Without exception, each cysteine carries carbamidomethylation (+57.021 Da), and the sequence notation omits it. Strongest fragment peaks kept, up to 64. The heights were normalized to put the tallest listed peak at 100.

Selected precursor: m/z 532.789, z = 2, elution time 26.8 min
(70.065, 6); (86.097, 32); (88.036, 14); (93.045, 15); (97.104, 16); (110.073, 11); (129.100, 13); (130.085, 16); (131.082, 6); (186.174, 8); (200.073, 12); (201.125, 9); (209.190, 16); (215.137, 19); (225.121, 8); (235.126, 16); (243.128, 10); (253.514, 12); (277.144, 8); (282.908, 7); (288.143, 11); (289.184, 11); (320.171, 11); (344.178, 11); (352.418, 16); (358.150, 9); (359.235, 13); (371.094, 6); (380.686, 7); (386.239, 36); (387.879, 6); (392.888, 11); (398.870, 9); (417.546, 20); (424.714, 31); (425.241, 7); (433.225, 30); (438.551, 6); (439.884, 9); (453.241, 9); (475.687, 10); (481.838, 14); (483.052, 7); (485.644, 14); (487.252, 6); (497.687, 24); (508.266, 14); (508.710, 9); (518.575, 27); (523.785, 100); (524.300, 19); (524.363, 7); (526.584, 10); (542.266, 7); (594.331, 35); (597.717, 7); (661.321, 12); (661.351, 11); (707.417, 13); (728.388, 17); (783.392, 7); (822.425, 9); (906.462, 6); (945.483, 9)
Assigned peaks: 289.184 (y3+ +AAK), 386.239 (y4+ +P), 594.331 (y6+ +AH), 707.417 (y7+ +I), 130.085 (y1-NH3+), 201.125 (y2-NH3+), 225.121 (b2-H2O+), 453.241 (b4-H2O+), 661.321 (b6-H2O+), 215.137 (a2+), 523.785 (prec-H2O++), 70.065 (immonium P), 86.097 (immonium L/I), 110.073 (immonium H)
Putative peptide: ELDIAHPAAK
Assignment confidence: fairly high
Next best: -
PTMs: none
Share of listed intensity explained: 34%
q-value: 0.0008
Observed mass: 1063.563 Da
Order taken from the database: E1-D3, A5-H6, A8-K10

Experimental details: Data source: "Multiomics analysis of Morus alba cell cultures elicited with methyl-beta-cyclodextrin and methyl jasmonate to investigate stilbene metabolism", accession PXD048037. Species sampled: Morus alba. Experimental condition: material: suspension culture cells; extract: total protein, phenol extraction, tryptic digest; treatment: control (unelicited); time: 24 h. Digestion was done with trypsin. MS/MS on 6550 iFunnel Q-TOF LC/MS, fragmentation by CID.